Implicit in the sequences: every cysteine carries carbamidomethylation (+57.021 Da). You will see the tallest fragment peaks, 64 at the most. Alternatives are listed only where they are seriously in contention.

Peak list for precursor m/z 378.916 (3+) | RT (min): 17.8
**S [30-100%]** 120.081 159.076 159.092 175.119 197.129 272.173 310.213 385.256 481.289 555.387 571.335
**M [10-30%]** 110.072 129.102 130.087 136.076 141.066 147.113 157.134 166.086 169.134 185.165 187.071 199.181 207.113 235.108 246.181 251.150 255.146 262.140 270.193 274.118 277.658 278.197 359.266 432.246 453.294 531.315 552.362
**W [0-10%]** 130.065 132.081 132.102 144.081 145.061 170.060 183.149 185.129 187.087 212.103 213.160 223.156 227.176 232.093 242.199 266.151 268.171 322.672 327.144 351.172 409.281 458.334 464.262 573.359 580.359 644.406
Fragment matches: [(147.113, "y_1 +K"), (246.181, "y_2 +V"), (359.266, "y_3 +I"), (458.334, "y_4 +V"), (555.387, "y_5 +P"), (278.197, "y_5 2+"), (270.193, "b_2 +RI"), (481.289, "b_4 +PN"), (580.359, "b_5 +V"), (129.102, "y_1-H2O"), (130.087, "y_1-NH3"), (175.119, "b_3-H2O 2+"), (464.262, "b_4-NH3"), (242.199, "a_2"), (453.294, "a_4"), (552.362, "a_5"), (310.213, "internal PVI"), (409.281, "internal VPVI")]
Leading candidate: RIPNVPVIVK (prob. 0.99)
Modified residues: none; Calculated monoisotopic mass: 1133.7285 Da; Protein match: Large ribosomal subunit protein uL15 (RPL28, P02406); Protein's organism: Saccharomyces cerevisiae; Observed mass: 1133.726 Da; Termini: one end was not made by the enzyme; Stretches of unproven order: R1-I2, P3-N4

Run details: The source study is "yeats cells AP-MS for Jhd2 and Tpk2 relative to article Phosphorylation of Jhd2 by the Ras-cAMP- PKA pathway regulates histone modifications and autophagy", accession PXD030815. Derived from Saccharomyces cerevisiae. Conditions of this sample: material: affinity-purified protein complexes from cell lysate; medium: YPD rich medium; time: grown to OD600 1.0; extract: anti-FLAG or IgG bead affinity purification, on-bead trypsin digest. Cleaved with trypsin. Tandem mass spectra were obtained on Q Exactive HF by means of HCD fragmentation.